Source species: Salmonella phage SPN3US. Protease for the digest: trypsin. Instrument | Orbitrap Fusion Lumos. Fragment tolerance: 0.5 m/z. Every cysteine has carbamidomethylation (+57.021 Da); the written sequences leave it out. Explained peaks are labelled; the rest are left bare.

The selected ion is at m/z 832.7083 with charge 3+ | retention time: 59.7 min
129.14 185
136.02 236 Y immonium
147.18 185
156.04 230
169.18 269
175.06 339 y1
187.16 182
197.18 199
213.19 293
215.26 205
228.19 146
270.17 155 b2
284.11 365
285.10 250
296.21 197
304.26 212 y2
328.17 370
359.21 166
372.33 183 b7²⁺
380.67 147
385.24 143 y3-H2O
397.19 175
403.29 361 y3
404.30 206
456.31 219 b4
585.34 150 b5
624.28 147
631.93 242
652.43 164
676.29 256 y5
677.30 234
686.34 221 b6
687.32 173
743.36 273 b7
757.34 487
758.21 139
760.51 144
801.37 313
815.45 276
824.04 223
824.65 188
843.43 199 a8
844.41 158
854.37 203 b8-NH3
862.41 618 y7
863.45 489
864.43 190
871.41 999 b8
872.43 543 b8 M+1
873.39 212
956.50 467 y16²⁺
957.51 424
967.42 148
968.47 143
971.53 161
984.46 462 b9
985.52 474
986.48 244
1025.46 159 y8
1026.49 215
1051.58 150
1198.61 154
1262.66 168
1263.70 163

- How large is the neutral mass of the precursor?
  2495.103 Da; that is (m/z − 1.00728) times 3.

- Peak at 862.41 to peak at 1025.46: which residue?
  Observed 163.05, residue mass 163.06, matched to tyrosine (Y).

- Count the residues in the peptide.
  21 residues long.

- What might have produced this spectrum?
  1. LRADETGQLPDDCYGECIVER 0.99